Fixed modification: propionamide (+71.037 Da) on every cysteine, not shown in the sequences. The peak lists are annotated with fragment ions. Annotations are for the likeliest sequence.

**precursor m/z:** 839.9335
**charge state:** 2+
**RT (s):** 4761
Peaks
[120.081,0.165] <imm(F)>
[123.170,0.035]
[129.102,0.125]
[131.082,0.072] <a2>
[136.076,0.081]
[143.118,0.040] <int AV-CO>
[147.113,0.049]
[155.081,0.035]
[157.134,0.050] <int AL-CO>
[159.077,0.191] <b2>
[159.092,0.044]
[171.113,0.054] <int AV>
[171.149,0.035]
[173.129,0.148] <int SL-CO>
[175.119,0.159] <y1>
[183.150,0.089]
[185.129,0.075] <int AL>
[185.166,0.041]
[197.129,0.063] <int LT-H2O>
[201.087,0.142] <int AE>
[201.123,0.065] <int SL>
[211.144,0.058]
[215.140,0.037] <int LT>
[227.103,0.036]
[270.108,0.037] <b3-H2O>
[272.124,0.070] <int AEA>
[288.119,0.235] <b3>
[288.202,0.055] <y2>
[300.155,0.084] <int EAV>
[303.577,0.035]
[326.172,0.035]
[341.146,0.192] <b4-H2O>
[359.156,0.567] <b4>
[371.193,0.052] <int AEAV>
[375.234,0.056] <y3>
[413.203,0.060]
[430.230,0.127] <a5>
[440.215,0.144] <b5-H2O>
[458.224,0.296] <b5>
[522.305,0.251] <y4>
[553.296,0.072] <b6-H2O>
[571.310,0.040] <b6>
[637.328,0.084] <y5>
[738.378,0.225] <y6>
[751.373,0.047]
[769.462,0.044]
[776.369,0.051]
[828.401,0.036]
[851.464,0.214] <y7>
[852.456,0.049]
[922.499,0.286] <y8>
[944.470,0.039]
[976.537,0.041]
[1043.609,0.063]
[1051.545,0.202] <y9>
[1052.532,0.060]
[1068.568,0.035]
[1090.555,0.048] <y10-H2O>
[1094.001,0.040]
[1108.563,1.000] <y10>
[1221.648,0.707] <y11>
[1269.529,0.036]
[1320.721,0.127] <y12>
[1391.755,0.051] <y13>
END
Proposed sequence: SAEAVLGEALTDFSLR
Reliability: 0.99
Other contenders: -
Mods: none | Formula: C73H119N19O26 | Calculated mass: 1677.8574 Da | Bonds covered: 14 of 15

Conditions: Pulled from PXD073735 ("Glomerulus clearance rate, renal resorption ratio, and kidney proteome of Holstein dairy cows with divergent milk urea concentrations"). Sample species: Bos taurus. Sample conditions: strain: German Holstein; material: kidney cortex and medulla; medium: total mixed ration, 15% crude protein. Proteins were proteolysed with trypsin. The experiment used Q Exactive HF as its mass spectrometer.